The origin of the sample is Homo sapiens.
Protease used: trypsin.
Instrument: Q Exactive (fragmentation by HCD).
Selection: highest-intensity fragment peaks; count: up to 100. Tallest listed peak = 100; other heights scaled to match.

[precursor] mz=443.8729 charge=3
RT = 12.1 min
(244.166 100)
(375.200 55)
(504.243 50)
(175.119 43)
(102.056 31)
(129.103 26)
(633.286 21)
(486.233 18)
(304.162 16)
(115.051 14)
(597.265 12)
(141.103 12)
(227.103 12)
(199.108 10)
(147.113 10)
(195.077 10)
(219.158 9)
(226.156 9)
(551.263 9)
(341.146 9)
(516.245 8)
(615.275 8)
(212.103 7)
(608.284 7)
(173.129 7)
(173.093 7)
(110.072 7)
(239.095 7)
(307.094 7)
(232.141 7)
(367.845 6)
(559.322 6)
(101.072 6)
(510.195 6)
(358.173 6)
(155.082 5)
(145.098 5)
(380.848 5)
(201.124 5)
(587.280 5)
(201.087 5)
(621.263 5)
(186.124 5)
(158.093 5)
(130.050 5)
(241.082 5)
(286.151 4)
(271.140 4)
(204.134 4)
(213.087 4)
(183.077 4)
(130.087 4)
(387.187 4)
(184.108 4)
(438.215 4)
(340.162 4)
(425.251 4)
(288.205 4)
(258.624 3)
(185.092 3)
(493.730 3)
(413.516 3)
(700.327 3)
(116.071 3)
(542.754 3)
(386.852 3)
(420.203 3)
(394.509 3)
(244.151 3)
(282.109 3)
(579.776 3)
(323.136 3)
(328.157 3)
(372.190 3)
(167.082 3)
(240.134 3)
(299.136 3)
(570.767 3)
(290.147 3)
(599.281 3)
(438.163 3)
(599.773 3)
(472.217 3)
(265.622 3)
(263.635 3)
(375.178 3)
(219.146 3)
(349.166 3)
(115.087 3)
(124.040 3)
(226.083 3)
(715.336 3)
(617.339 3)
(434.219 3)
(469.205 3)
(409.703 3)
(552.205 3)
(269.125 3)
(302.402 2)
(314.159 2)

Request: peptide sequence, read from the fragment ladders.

The precursor ion at m/z 443.8729 carries charge 3+, so its neutral mass is 1328.597 Da.

y series, read from the C-terminus, starting from water plus a proton (19.018):
y1 175.119: +156.101 = R
y2 304.162: +129.043 = E
y3 375.200: +71.038 = A
y4 504.243: +129.043 = E
y5 633.286: +129.043 = E
The last y ion falls 696.32 short of MH+, which corresponds to a gap that this step does not resolve

The b series is read from the N-terminus and starts from a proton (1.007):
b2 212.103: +211.096 = a gap consistent with N + P
b3 341.146: +129.043 = E

The complement of y 633.286 lies 356.18 from b 341.146: a gap that this step does not resolve

These singly charged ions give only part of the sequence: {211.096}E{356.18}EEAER.

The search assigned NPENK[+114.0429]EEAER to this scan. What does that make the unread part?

211.096: NP, 211.096 by calculation
356.18: NK[+114.0429], 356.181 by calculation
Whole peptide: calculated 1328.596 Da, measured 1328.597.

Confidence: 0.99
Labelled peaks: 375.200: y3, 504.243: y4, 175.119: y1, 102.056: imm(E), 633.286: y5, 486.233: y4-H2O, 304.162: y2, 195.077: b2-NH3, 341.146: b3, 615.275: y5-H2O, 212.103: b2, 608.284: y9++, 358.173: y3-NH3, 158.093: y1-NH3, 286.151: y2-H2O, 184.108: a2, 438.215: y6++, 340.162: b5-H2O++, 323.136: b3-H2O, 599.281: y9-H2O++, 438.163: b4-NH3, 599.773: y9-NH3++, 349.166: b5++, 469.205: b7-H2O++